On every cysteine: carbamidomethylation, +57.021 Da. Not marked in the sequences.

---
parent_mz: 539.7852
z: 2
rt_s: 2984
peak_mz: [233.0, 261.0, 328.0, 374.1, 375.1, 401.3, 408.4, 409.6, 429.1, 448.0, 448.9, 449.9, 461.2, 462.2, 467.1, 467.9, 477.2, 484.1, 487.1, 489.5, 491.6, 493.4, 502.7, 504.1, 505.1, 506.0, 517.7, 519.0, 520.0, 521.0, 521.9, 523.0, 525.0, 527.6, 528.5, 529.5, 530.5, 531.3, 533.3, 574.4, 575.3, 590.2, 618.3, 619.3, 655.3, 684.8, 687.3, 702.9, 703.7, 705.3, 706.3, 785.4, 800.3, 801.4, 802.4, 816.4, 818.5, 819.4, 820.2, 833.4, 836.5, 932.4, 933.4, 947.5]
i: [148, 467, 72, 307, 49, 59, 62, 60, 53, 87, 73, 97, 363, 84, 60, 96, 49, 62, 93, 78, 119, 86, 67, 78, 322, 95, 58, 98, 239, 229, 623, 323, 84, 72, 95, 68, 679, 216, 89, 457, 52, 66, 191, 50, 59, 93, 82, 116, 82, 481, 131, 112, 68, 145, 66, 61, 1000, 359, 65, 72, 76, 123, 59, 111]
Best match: MELMLSQVK
Confidence in the match: 0.99
Elemental formula: C46H83N11O14S2
Monoisotopic mass: 1077.5562 Da
Error: -0.4 ppm
Residues the ladder does not order: S6-Q7
Peak annotations:
818.5  y7
530.5  parent-H2O++
705.3  y6
261.0  b2
574.4  y5
461.2  y4
819.4  y7 M+1
505.1  b4
374.1  b3 or y3
618.3  b5
233.0  a2
801.4  y7-NH3
706.3  y6 M+1
932.4  b8
947.5  y8
506.0  b4 M+1
487.1  b4-H2O
462.2  y4 M+1
687.3  b6-H2O
833.4  b7
800.3  y7-H2O
802.4  y7-NH3 M+1
816.4  b7-NH3
933.4  b8 M+1
575.3  y5 M+1
619.3  b5 M+1
477.2  a4

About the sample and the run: The digestion used trypsin. Fragmented using CID. The fragment scans are low resolution (about ±0.5 m/z).